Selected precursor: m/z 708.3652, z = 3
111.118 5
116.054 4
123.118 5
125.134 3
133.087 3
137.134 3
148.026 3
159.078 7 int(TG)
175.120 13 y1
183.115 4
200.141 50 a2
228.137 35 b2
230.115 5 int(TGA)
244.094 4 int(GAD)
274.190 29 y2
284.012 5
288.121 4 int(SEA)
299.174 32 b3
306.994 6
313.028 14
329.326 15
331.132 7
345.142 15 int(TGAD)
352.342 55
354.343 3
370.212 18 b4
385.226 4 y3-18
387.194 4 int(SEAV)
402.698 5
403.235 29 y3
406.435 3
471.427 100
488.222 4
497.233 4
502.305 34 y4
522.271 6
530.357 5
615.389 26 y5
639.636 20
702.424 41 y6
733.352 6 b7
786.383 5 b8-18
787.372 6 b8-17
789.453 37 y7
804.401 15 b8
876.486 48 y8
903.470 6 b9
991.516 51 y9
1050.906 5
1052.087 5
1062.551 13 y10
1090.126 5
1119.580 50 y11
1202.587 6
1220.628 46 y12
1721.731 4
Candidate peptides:
  NLAAFSEAVTGADSSSLVEVR [99%]
Chemical formula: C90H147N25O34
Monoisotopic mass: 2122.0542 Da
Error: +9.2 ppm
Matched intensity: 67%
Protein: Ephrin type-A receptor 8 (EPHA8, P29322)
Location: 210-230
Organism: Homo sapiens
Precursor neutral mass: 2122.074 Da

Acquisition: Organism of origin: Homo sapiens. The protein sample was treated with trypsin for digestion. Peptide fragmentation: HCD.